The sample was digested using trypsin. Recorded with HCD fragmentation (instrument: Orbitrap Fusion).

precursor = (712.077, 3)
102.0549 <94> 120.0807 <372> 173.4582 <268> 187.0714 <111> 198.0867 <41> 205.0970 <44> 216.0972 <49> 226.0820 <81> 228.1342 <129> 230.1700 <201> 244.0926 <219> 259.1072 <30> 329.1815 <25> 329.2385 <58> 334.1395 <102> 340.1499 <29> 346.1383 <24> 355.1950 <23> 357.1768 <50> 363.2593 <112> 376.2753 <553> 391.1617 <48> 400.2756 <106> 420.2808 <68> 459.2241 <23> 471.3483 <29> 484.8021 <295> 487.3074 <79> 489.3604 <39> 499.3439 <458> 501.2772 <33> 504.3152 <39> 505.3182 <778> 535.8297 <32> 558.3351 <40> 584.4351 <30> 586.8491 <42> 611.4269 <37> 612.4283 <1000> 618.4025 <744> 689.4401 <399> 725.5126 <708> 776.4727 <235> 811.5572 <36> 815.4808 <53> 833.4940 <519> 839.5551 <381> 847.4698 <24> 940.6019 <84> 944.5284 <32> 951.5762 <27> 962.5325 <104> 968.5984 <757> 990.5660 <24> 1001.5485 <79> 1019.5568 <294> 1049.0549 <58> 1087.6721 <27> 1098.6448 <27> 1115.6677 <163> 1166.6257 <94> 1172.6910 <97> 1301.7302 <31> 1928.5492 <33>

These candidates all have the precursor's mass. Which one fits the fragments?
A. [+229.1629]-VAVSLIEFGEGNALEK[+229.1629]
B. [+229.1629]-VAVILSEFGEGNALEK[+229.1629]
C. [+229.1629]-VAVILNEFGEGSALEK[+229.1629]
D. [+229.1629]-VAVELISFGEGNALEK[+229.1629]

Answer: C

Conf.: firm, 99%
Peaks accounted for: b4 (612.4283) | y2 (505.3182) | b7 (968.5984) | y3 (618.4025) | b5 (725.5126) | y1 (376.2753) | y6 (833.4940) | b3 (499.3439) | y4 (689.4401) | b6 (839.5551) | Imm-F (120.0807) | y8 (1019.5568) | y5 (776.4727) | int NE (244.0926) | cleaved tag (230.1700) | b8 (1115.6677) | int LN (228.1342) | int GE (187.0714) | b2 (400.2756) | y7 (962.5325) | int EFG (334.1395) | b9 (1172.6910) | y9 (1166.6257) | Imm-E (102.0549) | a7 (940.6019) | int NE-18 (226.0820) | y8-18 (1001.5485) | y2-18 (487.3074) | b1 (329.2385) | y6-18 (815.4808) | int LNE (357.1768) | int GSA (216.0972) | int NEF (391.1617) | int FG (205.0970) | int GSA-18 (198.0867) | a6 (811.5572) | y8-18^2 (501.2772) | y7-18 (944.5284) | b10 (1301.7302) | a4 (584.4351) | a3 (471.3483) | b8-17 (1098.6448) | a8 (1087.6721) | b7-17 (951.5762) | int GSAL (329.1815)